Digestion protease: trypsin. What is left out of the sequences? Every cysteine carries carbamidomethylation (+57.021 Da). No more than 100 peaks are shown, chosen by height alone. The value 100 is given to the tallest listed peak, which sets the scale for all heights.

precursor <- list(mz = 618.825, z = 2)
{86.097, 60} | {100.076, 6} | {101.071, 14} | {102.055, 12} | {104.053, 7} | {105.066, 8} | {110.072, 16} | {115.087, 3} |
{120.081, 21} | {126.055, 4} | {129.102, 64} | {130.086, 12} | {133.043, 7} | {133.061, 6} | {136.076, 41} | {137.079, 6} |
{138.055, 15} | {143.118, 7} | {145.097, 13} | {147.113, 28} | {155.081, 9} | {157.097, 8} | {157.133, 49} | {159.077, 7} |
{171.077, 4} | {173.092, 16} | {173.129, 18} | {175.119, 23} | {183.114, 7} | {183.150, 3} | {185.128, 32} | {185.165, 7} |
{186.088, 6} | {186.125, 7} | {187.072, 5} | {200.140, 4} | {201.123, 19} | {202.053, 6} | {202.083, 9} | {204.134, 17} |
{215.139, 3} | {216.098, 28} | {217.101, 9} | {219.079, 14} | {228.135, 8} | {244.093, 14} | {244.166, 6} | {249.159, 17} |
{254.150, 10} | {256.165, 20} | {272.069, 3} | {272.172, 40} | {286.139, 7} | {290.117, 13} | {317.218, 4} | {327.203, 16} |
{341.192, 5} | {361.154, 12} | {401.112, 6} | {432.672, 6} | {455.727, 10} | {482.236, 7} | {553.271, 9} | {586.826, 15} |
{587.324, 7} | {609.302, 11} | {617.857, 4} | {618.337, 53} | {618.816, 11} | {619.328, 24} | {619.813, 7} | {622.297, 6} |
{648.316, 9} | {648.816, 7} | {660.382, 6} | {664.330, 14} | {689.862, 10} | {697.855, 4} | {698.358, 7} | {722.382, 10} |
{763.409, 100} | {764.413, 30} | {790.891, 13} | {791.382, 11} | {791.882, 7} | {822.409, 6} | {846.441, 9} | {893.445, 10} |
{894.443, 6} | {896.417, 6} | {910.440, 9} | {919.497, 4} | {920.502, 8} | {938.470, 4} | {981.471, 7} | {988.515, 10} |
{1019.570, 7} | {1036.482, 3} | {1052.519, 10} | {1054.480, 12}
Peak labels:
L/I immonium	86.10
M immonium	104.05
Y immonium	136.08
Y immonium iso1	137.08
a2	157.13
y1	175.12
b2	185.13
internal AGS	216.10
internal AGS iso1	217.10
b3	256.17
internal AAM[+15.9949]	290.12
b4	327.20
y8^2+	455.73
y4	482.24
y5	553.27
p-64^2+	586.83
p-64^2+ iso1	587.32
y7	763.41
y7 iso1	764.41
y8-64	846.44
y8	910.44
y10-64	988.52
y10	1052.52
Proposed peptide: AIAAM[+15.9949]PIAGSYR (confident)
Chemical formula: C54H89N15O16S
Calculated mass: 1235.6332 Da
Cleavages seen: 7 of 11
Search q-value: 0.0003
Measured neutral mass: 1235.635 Da